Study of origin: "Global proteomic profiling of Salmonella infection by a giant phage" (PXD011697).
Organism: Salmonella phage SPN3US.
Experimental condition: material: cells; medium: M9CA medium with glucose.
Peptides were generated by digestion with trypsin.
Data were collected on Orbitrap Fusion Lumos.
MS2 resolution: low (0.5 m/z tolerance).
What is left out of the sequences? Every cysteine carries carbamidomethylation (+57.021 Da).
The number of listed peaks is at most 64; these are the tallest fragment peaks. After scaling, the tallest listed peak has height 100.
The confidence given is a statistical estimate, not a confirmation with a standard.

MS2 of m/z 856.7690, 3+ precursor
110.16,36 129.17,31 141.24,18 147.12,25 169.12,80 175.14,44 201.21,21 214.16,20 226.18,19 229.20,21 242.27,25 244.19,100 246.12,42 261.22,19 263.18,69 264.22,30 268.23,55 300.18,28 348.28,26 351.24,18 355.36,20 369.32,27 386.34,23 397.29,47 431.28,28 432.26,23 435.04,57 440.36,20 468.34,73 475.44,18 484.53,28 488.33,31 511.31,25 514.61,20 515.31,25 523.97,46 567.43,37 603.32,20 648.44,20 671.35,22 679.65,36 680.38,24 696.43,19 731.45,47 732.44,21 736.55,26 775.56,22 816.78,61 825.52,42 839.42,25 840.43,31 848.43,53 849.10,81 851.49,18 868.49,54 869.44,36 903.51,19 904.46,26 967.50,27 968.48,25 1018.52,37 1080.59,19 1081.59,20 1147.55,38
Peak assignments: {"175.14": "y1 +R", "488.33": "y4 +IAE", "603.32": "y5 +D", "731.45": "y6 +Q", "868.49": "y7 +H", "435.04": "y7++", "967.50": "y8 +V", "484.53": "y8++", "1080.59": "y9 +L", "696.43": "y18+++", "386.34": "b3 +TQR", "242.27": "b4++ +P", "671.35": "b6 +ST", "523.97": "b9++ +CNT", "369.32": "b3-NH3", "110.16": "imm. H", "732.44": "y6 isotope", "869.44": "y7 isotope"}
What it could be:
#1 TQRPSTCNTVETLLVHQDIAER [very strong]
Mods: only the fixed ones | Calculated monoisotopic mass: 2567.2762 Da | Mass error: +3.5 ppm | Intensity explained: 27% | Neutral mass: 2567.285 Da | Order not shown by the fragments: T1-R3, S5-T6, C7-T9, V10-L13, I19-E21